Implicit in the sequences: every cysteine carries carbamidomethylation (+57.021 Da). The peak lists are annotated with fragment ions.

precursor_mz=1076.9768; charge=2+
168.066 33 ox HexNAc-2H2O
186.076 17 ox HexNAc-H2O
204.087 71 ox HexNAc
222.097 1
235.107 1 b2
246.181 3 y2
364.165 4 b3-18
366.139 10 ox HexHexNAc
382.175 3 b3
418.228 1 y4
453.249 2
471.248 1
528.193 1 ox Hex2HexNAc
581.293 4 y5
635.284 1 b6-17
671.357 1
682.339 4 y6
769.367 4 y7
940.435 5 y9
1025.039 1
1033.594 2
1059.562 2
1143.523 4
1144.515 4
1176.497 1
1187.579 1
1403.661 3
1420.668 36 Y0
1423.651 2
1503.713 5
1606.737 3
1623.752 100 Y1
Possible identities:
1. FSFVGN[+730.2644]STYGDVK picked at isotope +2 - 90%
Calculated monoisotopic mass: 2149.9314 Da
Taxon: Nematostella vectensis
Observed mass: 2151.939 Da (M+2 peak)
Order not shown by the fragments: F1-S2, G5-N6, G10-D11, V12-K13

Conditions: Biological source: Nematostella vectensis. For digestion, trypsin was used. The mass spectrometer used for acquisition was Q Exactive. Fragments with a clear isotope pattern were recalculated as singly charged ions.